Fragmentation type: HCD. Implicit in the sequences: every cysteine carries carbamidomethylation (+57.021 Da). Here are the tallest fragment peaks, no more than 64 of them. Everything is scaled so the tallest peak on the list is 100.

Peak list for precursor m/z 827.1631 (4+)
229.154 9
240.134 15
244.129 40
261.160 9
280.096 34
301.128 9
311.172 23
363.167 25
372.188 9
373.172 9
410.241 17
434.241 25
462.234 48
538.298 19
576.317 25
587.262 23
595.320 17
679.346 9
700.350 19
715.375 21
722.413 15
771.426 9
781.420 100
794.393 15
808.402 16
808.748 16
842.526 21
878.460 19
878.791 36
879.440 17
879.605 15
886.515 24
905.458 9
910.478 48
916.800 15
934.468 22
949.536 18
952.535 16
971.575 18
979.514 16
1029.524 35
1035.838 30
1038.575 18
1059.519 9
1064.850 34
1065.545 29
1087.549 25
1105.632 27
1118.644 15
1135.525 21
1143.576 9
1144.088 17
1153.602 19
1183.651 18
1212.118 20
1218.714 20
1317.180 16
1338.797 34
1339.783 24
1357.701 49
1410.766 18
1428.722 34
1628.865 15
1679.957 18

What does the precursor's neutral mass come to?
Neutral mass = 4 × (m/z − 1.00728) = 3304.623 Da.

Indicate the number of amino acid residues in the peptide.
Number of residues: 30.

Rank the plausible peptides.
LSGDWNPLHIDPNFASLAGFDKPILHGLCT 99%

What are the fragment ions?
b3-18 at 240.134; y2 at 280.096; b4 at 373.172; PLHID internal at 576.317; y5 at 587.262; y12(2+) at 679.346; y6 at 700.350; y22(3+) at 808.402; y24(3+) at 878.460; y24(3+) isotope at 878.791; y8 at 910.478; y19(2+) at 1029.524; y28(3+) at 1035.838; y9 at 1038.575; y29(3+) at 1064.850; y21(2+) at 1143.576; y10 at 1153.602; y22(2+) at 1212.118; y24(2+) at 1317.180; y12 at 1357.701; y13 at 1428.722; y15 at 1628.865